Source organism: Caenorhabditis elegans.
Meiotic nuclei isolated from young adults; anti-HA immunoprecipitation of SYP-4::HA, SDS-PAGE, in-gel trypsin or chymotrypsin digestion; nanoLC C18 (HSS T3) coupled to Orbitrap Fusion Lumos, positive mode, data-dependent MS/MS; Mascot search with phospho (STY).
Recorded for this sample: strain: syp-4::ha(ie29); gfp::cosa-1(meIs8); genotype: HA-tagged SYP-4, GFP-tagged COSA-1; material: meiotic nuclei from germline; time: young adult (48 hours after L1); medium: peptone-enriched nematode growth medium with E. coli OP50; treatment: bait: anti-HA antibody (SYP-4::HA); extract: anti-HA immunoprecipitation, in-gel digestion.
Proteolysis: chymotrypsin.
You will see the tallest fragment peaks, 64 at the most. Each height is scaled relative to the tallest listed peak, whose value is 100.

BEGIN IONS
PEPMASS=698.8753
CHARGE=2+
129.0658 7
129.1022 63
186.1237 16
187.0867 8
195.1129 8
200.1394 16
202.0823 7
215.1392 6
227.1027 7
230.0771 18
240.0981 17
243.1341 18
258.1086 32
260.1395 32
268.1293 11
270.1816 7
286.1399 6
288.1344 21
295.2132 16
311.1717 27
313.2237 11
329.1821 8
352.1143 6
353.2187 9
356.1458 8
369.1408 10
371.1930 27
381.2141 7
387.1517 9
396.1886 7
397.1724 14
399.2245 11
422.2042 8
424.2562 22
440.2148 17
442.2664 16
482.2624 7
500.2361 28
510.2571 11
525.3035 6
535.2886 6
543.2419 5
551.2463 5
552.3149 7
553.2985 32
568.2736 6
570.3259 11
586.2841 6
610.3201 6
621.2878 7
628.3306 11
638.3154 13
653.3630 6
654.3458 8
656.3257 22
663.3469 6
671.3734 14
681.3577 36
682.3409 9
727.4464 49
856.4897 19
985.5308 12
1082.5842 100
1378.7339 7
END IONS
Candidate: EGKPEEPTQRLL (prob. 90%)
Modifications: none
Chemical formula: C60H101N17O21
Theoretical neutral mass: 1395.7358 Da
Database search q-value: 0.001
Marked peaks:
* 1082.58 = y9
* 727.45 = y6
* 856.49 = y7
* 985.53 = y8
* 568.27 = b10-NH3++